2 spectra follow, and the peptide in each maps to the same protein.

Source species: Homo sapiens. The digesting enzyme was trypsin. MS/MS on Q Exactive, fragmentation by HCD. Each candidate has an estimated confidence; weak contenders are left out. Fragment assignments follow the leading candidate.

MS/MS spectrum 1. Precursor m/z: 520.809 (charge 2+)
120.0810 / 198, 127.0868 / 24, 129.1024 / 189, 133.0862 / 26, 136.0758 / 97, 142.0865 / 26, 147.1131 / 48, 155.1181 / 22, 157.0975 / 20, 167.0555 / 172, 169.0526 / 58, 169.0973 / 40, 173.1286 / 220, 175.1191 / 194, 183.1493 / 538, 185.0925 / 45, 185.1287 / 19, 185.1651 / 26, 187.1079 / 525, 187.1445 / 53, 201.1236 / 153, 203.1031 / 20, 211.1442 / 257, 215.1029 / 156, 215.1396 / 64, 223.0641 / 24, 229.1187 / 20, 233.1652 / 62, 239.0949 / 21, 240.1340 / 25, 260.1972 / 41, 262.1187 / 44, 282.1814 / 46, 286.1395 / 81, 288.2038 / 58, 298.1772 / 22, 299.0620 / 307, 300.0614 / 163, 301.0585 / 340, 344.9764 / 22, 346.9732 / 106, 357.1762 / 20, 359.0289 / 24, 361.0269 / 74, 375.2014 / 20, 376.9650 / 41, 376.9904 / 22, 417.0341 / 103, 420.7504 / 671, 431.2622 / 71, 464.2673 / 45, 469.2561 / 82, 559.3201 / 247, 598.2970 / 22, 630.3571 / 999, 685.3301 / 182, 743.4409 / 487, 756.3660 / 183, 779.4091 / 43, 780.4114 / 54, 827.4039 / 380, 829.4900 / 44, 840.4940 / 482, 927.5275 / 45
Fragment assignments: 175.12 [y1 +R], 288.20 [y2 +L], 431.26 [y3 +E[Methyl]], 559.32 [y4 +Q], 630.36 [y5 +A], 743.44 [y6 +L], 840.49 [y7 +P], 420.75 [y7²⁺], 927.53 [y8 +S], 464.27 [y8²⁺], 201.12 [b2 +LS], 298.18 [b3 +P], 173.13 [a2], 157.10 [SP-CO internal], 183.15 [PL-CO internal], 185.09 [SP internal], 185.13 [LA internal], 211.14 [PL internal], 282.18 [PLA internal]
Best match: LSPLAQE[Methyl]LR
Probability correct: 90%

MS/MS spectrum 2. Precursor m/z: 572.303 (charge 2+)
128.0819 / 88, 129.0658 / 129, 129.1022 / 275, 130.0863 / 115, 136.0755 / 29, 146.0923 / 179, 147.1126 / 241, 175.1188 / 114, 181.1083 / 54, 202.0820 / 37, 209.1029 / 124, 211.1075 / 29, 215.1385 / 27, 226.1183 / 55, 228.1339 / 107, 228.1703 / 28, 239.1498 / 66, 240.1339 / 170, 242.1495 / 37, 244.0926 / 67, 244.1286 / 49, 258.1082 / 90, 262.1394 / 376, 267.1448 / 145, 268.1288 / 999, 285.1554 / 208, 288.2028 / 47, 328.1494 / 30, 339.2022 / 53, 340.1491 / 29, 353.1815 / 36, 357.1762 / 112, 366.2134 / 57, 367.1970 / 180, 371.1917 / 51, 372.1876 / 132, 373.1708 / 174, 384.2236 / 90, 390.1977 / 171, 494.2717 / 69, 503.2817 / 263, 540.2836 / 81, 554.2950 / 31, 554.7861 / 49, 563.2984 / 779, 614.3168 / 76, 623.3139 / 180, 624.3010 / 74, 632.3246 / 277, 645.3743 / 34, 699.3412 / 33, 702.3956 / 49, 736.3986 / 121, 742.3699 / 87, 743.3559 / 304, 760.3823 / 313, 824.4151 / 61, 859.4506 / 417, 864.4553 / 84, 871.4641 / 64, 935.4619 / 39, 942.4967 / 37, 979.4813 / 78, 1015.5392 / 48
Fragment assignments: 147.11 [y1 +K], 262.14 [y2 +D], 390.20 [y3 +Q], 503.28 [y4 +L], 632.32 [y5 +E], 760.38 [y6 +Q], 859.45 [y7 +V], 1015.54 [y8 +K[Formyl]], 285.16 [b2 +QK[Formyl]], 384.22 [b3 +V], 129.10 [y1-H2O], 130.09 [y1-NH3], 244.13 [y2-H2O], 372.19 [y3-H2O], 373.17 [y3-NH3], 614.32 [y5-H2O], 742.37 [y6-H2O], 743.36 [y6-NH3], 267.14 [b2-H2O], 268.13 [b2-NH3], 366.21 [b3-H2O], 367.20 [b3-NH3], 494.27 [b4-H2O], 623.31 [b5-H2O], 624.30 [b5-NH3], 736.40 [b6-H2O], 864.46 [b7-H2O], 979.48 [b8-H2O], 563.30 [prec-H2O²⁺], 228.13 [VQ internal], 242.15 [LQ internal], 244.09 [QD internal], 258.11 [QE internal], 353.18 [QEL-H2O internal], 357.18 [VQE internal], 371.19 [QEL internal]
Best match: QK[Formyl]VQELQDK
Probability correct: 90%

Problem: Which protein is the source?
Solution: Apolipoprotein A-I (APOA1, P15497, Bos taurus).

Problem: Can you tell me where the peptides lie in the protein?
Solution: QKVQELQDK (155-163), LSPLAQELR (164-172).

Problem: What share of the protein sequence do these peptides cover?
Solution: 18 of 265 residues covered (7%).